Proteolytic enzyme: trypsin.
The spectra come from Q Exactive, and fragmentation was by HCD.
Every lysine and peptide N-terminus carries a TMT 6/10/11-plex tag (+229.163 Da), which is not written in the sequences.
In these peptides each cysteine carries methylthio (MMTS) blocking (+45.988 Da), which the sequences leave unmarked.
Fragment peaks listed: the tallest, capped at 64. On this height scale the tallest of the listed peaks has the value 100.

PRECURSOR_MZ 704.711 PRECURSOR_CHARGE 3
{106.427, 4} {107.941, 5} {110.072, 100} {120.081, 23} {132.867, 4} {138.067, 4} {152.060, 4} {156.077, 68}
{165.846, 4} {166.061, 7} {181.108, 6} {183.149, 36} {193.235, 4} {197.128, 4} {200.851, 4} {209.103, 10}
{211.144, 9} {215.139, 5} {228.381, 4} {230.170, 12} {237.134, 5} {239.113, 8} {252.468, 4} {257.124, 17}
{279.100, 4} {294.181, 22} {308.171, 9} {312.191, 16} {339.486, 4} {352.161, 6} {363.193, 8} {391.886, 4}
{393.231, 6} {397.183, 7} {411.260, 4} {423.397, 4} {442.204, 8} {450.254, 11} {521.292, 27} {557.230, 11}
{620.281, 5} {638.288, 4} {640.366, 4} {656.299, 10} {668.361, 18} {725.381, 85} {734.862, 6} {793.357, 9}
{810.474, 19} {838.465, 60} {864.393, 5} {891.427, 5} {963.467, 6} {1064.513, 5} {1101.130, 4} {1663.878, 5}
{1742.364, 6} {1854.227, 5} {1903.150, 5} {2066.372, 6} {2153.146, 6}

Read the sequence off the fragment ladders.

The precursor at m/z 704.711 with charge 3+ has a neutral mass of 2111.111 Da.

Beginning at water plus a proton (19.018), read the y ions from the C-terminus:
y1 156.077: +137.059 = H
y2 257.124: +101.047 = T
y4 442.204: +185.080 = a gap (could be A + N, or G + Q, in either order)
y5 557.230: +115.026 = D
y6 656.299: +99.069 = V
y7 793.357: +137.058 = H
y8 864.393: +71.036 = A
y9 963.467: +99.074 = V
y10 1064.513: +101.046 = T
Difference between MH+ and the last y ion: 1047.61 = a stretch of undetermined residues

From the N-terminus, the b series, with one proton (1.007) as its origin:
b1 393.231: +392.224 = Y with the terminal +229.16
b2 450.254: +57.023 = G
b3 521.292: +71.038 = A
b4 668.361: +147.069 = F
b5 725.381: +57.020 = G
b6 838.465: +113.084 = L/I

Given the precursor mass, the b ion at 838.465 and the y ion at 1064.513 break bonds that are 210.15 apart: a gap (could be L/I + P, in either order)

What the steps support is YGAFGL[210.15]TVAHVD[185.080]TH; they leave the rest open. Read L as L or I.

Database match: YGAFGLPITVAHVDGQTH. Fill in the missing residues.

Gap 210.15 -> PI (210.137)
Gap 185.080 -> GQ (185.080)
The whole peptide comes to 2111.100 Da, against 2111.111 measured.

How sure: 99%
Identified fragments: 156.077 [y1+], 257.124 [y2+], 442.204 [y4+], 557.230 [y5+], 656.299 [y6+], 793.357 [y7+], 397.183 [y7++], 864.393 [y8+], 963.467 [y9+], 1064.513 [y10+], 393.231 [b1+], 450.254 [b2+], 521.292 [b3+], 668.361 [b4+], 725.381 [b5+], 838.465 [b6+], 138.067 [y1-H2O+], 239.113 [y2-H2O+], 638.288 [y6-H2O+], 640.366 [a4+], 810.474 [a6+], 181.108 [internal-AH-CO], 183.149 [internal-LP-CO], 197.128 [internal-IT-H2O], 209.103 [internal-AH], 211.144 [internal-LP], 215.139 [internal-IT], 237.134 [internal-HV], 294.181 [internal-PIT-H2O], 308.171 [internal-VAH], 312.191 [internal-PIT], 352.161 [internal-HVD], 411.260 [internal-PITV], 110.072 [immonium H], 120.081 [immonium F], 230.170 [cleaved tag]